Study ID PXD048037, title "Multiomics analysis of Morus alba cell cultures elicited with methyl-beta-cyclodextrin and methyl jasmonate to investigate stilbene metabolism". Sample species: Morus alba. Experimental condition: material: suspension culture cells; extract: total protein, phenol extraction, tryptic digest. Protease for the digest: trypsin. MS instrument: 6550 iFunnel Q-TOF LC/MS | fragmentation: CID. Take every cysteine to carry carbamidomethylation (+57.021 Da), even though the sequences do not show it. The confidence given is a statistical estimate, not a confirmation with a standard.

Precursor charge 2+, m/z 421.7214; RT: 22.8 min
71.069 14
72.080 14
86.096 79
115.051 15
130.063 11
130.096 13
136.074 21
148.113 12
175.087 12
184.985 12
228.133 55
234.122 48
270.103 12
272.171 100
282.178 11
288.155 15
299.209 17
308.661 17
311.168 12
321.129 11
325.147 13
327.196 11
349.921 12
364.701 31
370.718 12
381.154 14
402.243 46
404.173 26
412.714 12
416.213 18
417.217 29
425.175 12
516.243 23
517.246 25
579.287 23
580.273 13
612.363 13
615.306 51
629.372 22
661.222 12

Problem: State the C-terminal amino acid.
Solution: R (arginine).

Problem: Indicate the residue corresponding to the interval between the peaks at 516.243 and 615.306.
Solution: With a residue mass of 99.068, valine (V) matches the gap of 99.063.

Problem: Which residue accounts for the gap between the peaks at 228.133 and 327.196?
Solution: The distance between the peaks is 99.063, which fits the residue mass of valine (V), 99.068.

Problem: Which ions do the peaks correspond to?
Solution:
y2 272.17
y4 516.24
y5 615.31
y6^2+ 364.70
b2 115.05
b3 228.13
b4 327.20
a4 299.21
p-H2O^2+ 412.71
immonium V 72.08
immonium L/I 86.10

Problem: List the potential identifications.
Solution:
#1 GGLVEDPR (confidence 95%)

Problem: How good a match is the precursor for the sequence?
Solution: Theoretical m/z 421.7220; mass error -1.3 ppm.

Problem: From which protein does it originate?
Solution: Response to desiccation 29B protein (A0A6G8IRU5), residues 127 to 134.